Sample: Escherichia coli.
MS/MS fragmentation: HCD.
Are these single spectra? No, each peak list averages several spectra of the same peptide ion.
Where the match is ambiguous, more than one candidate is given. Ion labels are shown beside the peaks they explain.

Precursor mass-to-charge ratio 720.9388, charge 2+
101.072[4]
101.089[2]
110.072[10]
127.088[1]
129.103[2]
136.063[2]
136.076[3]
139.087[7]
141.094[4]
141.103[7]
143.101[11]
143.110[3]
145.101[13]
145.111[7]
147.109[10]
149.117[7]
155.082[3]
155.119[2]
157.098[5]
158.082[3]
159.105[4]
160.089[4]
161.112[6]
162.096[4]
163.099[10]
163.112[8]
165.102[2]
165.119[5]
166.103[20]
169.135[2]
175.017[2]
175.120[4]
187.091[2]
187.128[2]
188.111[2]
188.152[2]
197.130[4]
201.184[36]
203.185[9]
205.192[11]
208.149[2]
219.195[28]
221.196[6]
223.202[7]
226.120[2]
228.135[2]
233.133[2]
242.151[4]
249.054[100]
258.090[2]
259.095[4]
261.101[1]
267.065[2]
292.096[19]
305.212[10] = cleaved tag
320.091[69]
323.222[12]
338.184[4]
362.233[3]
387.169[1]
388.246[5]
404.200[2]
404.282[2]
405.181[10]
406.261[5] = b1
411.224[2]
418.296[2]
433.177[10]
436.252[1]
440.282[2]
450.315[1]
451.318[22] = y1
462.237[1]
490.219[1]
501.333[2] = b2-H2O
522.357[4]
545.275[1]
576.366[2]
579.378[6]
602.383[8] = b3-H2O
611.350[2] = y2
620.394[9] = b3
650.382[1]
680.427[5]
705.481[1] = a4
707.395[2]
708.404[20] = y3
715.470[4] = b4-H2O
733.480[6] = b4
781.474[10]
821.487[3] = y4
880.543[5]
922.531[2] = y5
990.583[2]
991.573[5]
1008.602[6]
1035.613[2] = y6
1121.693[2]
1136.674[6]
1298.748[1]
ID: [+304.2054]-TLTIPC[+57.0215]K[+304.2054] - 90%
Intensity explained: 13%
Cleavages seen: 6 of 6
Protein: Uncharacterized protein YebV (yebV, P64503)
Location: 26-32
Organism: Escherichia coli
Residues whose order the peaks leave open: none